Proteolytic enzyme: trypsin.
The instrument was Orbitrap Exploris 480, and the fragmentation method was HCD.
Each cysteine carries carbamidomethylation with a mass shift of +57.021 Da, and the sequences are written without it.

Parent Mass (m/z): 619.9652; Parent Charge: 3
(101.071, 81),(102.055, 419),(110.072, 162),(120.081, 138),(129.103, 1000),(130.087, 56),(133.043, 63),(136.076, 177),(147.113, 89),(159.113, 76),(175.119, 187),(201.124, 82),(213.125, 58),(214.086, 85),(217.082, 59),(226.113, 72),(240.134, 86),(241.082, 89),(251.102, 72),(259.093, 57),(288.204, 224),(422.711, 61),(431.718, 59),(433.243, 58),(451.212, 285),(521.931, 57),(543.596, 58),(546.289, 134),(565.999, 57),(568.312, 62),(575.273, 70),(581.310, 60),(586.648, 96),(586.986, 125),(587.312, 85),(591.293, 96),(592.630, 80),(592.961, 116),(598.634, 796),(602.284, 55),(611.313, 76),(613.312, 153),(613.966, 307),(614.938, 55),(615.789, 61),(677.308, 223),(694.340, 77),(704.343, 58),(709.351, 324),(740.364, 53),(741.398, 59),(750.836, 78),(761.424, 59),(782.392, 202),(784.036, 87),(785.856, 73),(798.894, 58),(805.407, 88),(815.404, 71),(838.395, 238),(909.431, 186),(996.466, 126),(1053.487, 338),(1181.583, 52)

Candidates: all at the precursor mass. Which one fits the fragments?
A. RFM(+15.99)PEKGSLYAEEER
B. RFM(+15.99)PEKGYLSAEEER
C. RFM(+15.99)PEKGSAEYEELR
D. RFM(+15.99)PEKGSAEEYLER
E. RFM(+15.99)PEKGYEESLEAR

C: RFM(+15.99)PEKGSAEYEELR. The matched b and y ions number 13 for A, 12 for B, 18 for C, 15 for D and 11 for E.

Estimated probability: 99%
Explained peaks:
598.63,parent-CH4SO^3+
102.06,E immonium
1053.49,y9
709.35,y5
613.97,parent-H2O^3+
451.21,b3
838.40,y6
288.20,y2
677.31,b5
175.12,y1
909.43,y7
136.08,Y immonium
613.31,b5-CH4SO
120.08,F immonium
546.29,y4
996.47,y8
591.29,y10^2+
805.41,b6
785.86,b13^2+
226.11,b3^2+
575.27,b10^2+
422.71,b7-H2O^2+
431.72,b7^2+
704.34,y12^2+
1181.58,y10